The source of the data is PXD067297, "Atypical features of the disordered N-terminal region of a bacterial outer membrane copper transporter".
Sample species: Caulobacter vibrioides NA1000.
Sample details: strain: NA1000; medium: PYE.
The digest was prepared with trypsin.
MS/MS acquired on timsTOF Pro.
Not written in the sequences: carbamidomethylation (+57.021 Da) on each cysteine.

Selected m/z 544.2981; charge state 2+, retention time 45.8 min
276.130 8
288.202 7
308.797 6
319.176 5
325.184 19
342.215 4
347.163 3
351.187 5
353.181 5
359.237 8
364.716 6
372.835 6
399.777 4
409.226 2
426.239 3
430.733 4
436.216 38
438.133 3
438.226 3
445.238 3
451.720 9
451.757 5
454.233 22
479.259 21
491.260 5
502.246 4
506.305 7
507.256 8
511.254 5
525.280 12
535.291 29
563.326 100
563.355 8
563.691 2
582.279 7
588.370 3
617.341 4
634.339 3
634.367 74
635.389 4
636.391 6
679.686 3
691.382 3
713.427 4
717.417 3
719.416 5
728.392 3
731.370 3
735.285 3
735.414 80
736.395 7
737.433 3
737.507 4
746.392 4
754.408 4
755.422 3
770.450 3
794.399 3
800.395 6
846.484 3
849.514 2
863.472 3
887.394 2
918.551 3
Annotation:
288.20	y2 +LR
359.24	y3 +A
506.31	y4 +F
563.33	y5 +G
634.37	y6 +A
735.41	y7 +T
353.18	b4
454.23	b5 +T
582.28	b7 +AG
800.40	b9 +FA
342.22	y3-NH3
617.34	y6-NH3
717.42	y7-H2O
451.76	y9-NH3++
436.22	b5-H2O
507.26	b6-H2O
325.18	a4
535.29	precursor-H2O++
Best match: [Gln->pyro-Glu]-QGALTAGFALR
Confidence: 99%
Modifications: cyclisation to pyroglutamate on the N-terminus
Molecular formula: C49H78N14O14
Precursor mass error: -0.5 ppm
Intensity explained: 67%
Bond coverage: 6 of 10
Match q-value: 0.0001
Protein's organism: Caulobacter vibrioides
Order taken from the database: Q1-L4, L10-R11